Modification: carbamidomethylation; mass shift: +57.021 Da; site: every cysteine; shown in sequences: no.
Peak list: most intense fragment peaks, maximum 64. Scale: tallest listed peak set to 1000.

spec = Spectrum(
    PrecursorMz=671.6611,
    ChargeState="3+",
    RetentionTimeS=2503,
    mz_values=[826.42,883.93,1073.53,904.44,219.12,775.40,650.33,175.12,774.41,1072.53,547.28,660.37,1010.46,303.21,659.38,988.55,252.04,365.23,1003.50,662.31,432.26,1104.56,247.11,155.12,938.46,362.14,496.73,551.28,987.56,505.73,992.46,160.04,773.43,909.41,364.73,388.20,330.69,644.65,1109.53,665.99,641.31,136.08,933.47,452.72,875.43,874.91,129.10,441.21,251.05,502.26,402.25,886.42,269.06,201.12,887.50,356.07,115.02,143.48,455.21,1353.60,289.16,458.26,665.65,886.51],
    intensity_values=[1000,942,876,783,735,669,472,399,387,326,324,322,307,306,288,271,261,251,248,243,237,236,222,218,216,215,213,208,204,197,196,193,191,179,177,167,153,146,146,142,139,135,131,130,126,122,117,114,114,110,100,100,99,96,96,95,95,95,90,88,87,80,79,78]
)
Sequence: M[Oxidation]VN[Deamidated]YREVTVEDLDEKR (prob. 99%)
PTMs: oxidation on M1 and deamidation on N3
Elemental formula: C84H137N23O32S
Mass error: +4.7 ppm
Share of listed intensity explained: 64%
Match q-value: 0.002
Precursor neutral mass: 2011.961 Da
Marked peaks:
y1 175.12
y2 303.21
y3 432.26
y4 547.28
y5 660.37
y5++ 330.69
y6 775.40
y6++ 388.20
y7 904.44
y7++ 452.72
y8 1003.50
y8++ 502.26
y9 1104.56
y13++ 826.42
y13+++ 551.28
y14++ 883.93
y15++ 933.47
b2 247.11
b3 362.14
b7 909.41
b7++ 455.21
b8 1010.46
b8++ 505.73
b9 1109.53
b11 1353.60
y7-H2O 886.42
y14-NH3++ 875.43
b8-H2O 992.46
b8-H2O++ 496.73
a2 219.12
p-CH4SO+++ 650.33
p-H2O+++ 665.65
p-NH3+++ 665.99
internal VT 201.12
imm(Y) 136.08

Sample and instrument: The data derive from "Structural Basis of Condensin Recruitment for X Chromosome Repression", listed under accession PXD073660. The sample analysed here came from Caenorhabditis elegans. The sample: treatment: BS3 cross-linking; dose: 0.5 mM BS3; extract: in-gel trypsin digest of cross-linked bands. The enzyme used for digestion was trypsin. For these measurements the instrument was Orbitrap Ascend.